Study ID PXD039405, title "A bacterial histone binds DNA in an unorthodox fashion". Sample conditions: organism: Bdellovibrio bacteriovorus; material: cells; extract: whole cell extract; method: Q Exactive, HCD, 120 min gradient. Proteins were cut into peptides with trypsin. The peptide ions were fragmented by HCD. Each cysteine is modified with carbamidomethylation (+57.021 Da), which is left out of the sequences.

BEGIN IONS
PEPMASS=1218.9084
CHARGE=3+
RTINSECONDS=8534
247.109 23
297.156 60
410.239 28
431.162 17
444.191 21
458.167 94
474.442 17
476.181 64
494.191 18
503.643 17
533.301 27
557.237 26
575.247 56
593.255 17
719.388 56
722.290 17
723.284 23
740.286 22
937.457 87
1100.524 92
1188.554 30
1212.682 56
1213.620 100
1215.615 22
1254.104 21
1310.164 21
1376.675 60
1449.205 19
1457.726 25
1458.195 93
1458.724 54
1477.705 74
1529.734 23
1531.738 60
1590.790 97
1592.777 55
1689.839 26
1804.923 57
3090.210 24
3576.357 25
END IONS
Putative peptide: EYNSVM[Oxidation]PAQILSDEDAAN[Deamidated]VLTYIYSMWGNSKK (confidence 0.55); else EYNSVM[Oxidation]PAQILSDEDAANVLTYIYSMWGNSKK selected as M+1 (confidence 0.25); else EYNSVM[Oxidation]PAQ[Deamidated]ILSDEDAANVLTYIYSMWGNSKK (confidence 0.05)
Observed mass: 3653.703 Da
Annotation for the leading candidate: y5 533.301, y6 719.388, y8 937.457, y9 1100.524, y10 1213.620, y11 1376.675, y12 1477.705, y13 1590.790, y14 1689.839, y15 1804.923, y26^2 1458.195, y27^2 1531.738, b4 494.191, b5 593.255, b6 740.286, y21-NH3^2 1188.554, y26-H2O^2 1449.205, b4-H2O 476.181, b5-H2O 575.247, b6-H2O 722.290, internal VM[Oxidation] 247.109, internal PAQ 297.156, internal PAQI 410.239, internal M[Oxidation]PAQ 444.191